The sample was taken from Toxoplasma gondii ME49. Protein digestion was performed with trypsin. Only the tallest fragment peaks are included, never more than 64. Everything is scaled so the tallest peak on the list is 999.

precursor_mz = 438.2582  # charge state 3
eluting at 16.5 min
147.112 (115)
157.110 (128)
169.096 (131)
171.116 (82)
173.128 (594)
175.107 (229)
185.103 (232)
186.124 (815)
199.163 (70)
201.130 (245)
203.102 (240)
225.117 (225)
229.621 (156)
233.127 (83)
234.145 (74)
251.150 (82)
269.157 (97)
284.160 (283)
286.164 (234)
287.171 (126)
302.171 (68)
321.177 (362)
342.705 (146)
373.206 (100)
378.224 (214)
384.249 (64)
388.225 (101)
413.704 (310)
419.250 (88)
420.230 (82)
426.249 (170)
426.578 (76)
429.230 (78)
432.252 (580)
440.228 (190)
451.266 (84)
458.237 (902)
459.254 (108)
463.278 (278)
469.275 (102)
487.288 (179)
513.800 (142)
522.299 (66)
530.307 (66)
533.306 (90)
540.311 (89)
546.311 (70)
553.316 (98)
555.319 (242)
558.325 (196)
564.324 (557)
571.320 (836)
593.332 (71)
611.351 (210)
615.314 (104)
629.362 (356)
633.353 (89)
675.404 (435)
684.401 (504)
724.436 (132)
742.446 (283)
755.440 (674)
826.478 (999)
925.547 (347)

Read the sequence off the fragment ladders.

Precursor m/z = 438.2582, charge = 3+, neutral mass = 1311.753 Da.

Stepping through the y ions from the C-terminus, beginning from water plus a proton (19.018):
y1 147.112: +128.094 = K
y2 234.145: +87.033 = S
y3 321.177: +87.032 = S
y4 458.237: +137.060 = H
y5 571.320: +113.083 = L/I
y6 684.401: +113.081 = L/I
y7 755.440: +71.039 = A
y8 826.478: +71.038 = A
y9 925.547: +99.069 = V
Intact peptide (MH+) less the final y ion: 387.21 = residues not identified by this step

For the b series, read from the N-terminus and start from a proton (1.007):
b2 186.124: +185.117 = a mass that would fit G + K
b3 287.171: +101.047 = T
b5 487.288: +200.117 = a mass that would fit L/I + S, or T + V
b6 558.325: +71.037 = A
b7 629.362: +71.037 = A
b8 742.446: +113.084 = L/I

Joining the ladders at b 287.171 and y 925.547: 101.05 = T

What the steps support is [185.117 Da]TTVAALLHSSK; they leave the rest open. Leu and Ile weigh the same, so both are written L.

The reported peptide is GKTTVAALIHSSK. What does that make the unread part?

GK accounts for the 185.117 gap (calc. 185.116).
Peptide mass: 1311.751 Da (calculated).

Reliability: firm
Ions assigned: y1 = 147.11, b2-NH3 = 169.10, internal TT-CO = 175.11, b2 = 186.12, internal TT = 203.10, y4++ = 229.62, y2 = 234.15, internal IH = 251.15, b3-H2O = 269.16, internal TTV-H2O = 284.16, y5++ = 286.16, b3 = 287.17, internal TTV = 302.17, y3 = 321.18, y6++ = 342.71, internal TTVA = 373.21, y7++ = 378.22, y12+++ = 419.25, p-H2O+++ = 432.25, y4-H2O = 440.23, internal LIHS = 451.27, y4 = 458.24, y9++ = 463.28, b5-H2O = 469.28, b5 = 487.29, y10++ = 513.80, b11++ = 540.31, y11-H2O++ = 555.32, b6 = 558.33, y11++ = 564.32, y5 = 571.32, b7-H2O = 611.35, b7 = 629.36, y6 = 684.40, b8-H2O = 724.44, b8 = 742.45, y7 = 755.44, y8 = 826.48, y9 = 925.55